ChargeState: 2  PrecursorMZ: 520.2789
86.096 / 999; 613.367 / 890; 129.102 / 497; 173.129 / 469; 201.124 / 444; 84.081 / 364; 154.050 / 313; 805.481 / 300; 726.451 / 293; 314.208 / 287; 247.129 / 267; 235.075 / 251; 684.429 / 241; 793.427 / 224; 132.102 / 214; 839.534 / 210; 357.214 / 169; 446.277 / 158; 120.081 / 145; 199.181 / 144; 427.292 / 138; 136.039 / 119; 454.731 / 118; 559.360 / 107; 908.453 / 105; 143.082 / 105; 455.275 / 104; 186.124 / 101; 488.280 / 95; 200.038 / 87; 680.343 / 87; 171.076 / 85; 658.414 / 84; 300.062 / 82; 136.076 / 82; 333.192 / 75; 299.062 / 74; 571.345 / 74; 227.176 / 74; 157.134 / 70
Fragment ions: 84.081 [imm. K-NH3], 86.096 [imm. L/I], 120.081 [imm. F], 132.102 [y1], 171.076 [b2-CH4SO], 235.075 [b2], 247.129 [y2], 333.192 [int(FGK)], 446.277 [int(FGKL)], 454.731 [b8++], 488.280 [precursor-CH4SO++], 658.414 [y6], 680.343 [b6], 793.427 [b7], 805.481 [y7], 908.453 [b8]
Putative IDs:
- SM[Oxidation]FGKLIDL | very high
Calculated mass: 1038.5420 Da | Precursor mass error: +1.2 ppm | Intensity explained: 41% | Bonds covered: 5 of 8 | Protein match: Integrator complex subunit 14 (INTS14, Q96SY0) | Taxon: Homo sapiens | Measured neutral mass: 1038.543 Da | Order not shown by the fragments: S1-M2, G4-L6

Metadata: Sample organism: Homo sapiens. The sample: run type: fraction series; strain: SK-N-MC expressing HLA-A*02:01; material: cells; health: Ewing sarcoma; treatment: interferon gamma; dose: 100 IU/mL; time: 24 h; extract: HLA class I peptides (bb7.2 immunoprecipitation); fraction: 8. Proteolytic digestion was not part of the sample preparation. Acquisition details: instrument Orbitrap Fusion, fragmentation HCD.